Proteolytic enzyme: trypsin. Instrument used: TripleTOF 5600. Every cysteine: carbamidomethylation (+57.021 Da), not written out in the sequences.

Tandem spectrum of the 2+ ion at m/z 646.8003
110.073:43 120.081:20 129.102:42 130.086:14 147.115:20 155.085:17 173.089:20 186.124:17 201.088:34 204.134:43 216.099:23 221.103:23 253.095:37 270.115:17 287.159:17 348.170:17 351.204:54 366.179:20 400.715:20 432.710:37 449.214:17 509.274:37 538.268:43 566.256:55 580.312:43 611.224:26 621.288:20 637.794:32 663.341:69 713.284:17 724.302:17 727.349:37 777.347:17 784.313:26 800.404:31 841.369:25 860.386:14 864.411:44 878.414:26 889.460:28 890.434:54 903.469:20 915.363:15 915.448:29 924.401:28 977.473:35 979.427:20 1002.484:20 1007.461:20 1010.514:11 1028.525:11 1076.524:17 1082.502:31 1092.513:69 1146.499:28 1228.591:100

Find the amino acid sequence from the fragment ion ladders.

The precursor has m/z 646.8003 and charge 2+, which gives a neutral mass of 1291.586 Da.

y ions: C-terminus first, starting mass water plus a proton (19.018):
y1 147.115: +128.097 = K
y2 204.134: +57.019 = G
y3 351.204: +147.070 = F
y5 509.274: +158.070 = tentatively A + S, or G + T, order unknown
y6 580.312: +71.038 = A
y7 727.349: +147.037 = M(+15.99)
y8 864.411: +137.062 = H
y9 979.427: +115.016 = D
y10 1092.513: +113.086 = L/I
Gap between the last y ion and the whole peptide (MH+): 200.08 = tentatively A + E, order unknown

Beginning at a proton (1.007), read the b ions from the N-terminus:
b2 201.088: +200.081 = tentatively A + E, order unknown
b? 566.256: +365.168 = an unread stretch
b? 713.284: +147.028 = M(+15.99)
b? 1146.499: +433.215 = an unread stretch
Step from the final b ion to the whole peptide (MH+ - H2O): 128.08 = K

Together the steps give [200.081]LDHM[+15.9949]A[158.070]FGK, with each open stretch written as its mass. Each L may be isoleucine.

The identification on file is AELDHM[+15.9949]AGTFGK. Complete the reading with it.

AE accounts for the 200.081 gap (calc. 200.080).
GT accounts for the 158.070 gap (calc. 158.069).
The whole peptide comes to 1291.587 Da, against 1291.586 measured.

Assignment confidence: confident, 99%
Assignments: 110.073: imm(H), 120.081: imm(F), 129.102: y1-H2O, 130.086: y1-NH3, 147.115: y1, 173.089: a2, 186.124: y2-H2O, 201.088: b2, 204.134: y2, 253.095: int(DH), 351.204: y3, 366.179: int(LDH), 432.710: y8++, 509.274: y5, 538.268: a5, 566.256: b5, 580.312: y6, 637.794: parent-H2O++, 713.284: b6, 727.349: y7, 800.404: y8-CH4SO, 841.369: b8, 864.411: y8, 924.401: b9-H2O, 979.427: y9, 1028.525: y10-CH4SO, 1082.502: b11-CH4SO, 1092.513: y10, 1146.499: b11